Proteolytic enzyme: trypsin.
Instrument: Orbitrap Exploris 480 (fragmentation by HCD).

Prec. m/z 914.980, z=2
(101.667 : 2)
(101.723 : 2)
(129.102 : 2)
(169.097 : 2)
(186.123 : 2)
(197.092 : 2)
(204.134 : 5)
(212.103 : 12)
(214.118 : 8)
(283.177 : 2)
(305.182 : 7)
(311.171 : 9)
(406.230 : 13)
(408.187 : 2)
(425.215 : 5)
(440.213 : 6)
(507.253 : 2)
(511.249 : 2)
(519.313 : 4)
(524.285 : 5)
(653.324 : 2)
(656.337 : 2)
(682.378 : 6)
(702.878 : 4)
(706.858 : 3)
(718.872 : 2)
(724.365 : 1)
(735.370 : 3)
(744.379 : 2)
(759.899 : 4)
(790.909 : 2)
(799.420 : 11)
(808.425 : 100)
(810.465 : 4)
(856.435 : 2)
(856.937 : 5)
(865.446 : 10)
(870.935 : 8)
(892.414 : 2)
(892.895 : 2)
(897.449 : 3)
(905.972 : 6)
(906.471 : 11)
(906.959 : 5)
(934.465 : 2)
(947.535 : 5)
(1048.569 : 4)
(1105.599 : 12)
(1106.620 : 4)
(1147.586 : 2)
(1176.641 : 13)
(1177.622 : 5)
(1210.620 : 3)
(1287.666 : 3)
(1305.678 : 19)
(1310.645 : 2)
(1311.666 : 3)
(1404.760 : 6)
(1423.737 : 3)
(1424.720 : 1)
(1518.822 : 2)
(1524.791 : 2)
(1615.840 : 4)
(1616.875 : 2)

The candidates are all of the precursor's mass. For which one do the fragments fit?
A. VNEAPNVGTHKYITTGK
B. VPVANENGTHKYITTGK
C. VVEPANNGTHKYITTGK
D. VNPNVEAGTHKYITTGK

(D)

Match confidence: confident, 99%
What each peak is: y15++ 808.425, y12 1305.678, y4 406.230, y11 1176.641, y10 1105.599, int(NP) 212.103, precursor-NH3++ 906.471, y15-H2O++ 799.420, y16++ 865.446, b3 311.171, b2 214.118, y3 305.182, y13 1404.760, precursor-H2O++ 905.972, int(PNVE) 440.213, y6 682.378, b5 524.285, y2 204.134, b4 425.215, y16-NH3++ 856.937, y8 947.535, y13++ 702.878, y15 1615.840, y14++ 759.899, y9 1048.569, y5 519.313, y7 810.465, b13 1423.737, y12-H2O 1287.666, b5-NH3 507.253, int(PNVEA) 511.249, b6 653.324, a3 283.177, b2-NH3 197.092, b11 1147.586, y1-H2O 129.102, a2 186.123, y16-H2O++ 856.435, b14 1524.791, b12 1310.645, b4-NH3 408.187, b7 724.365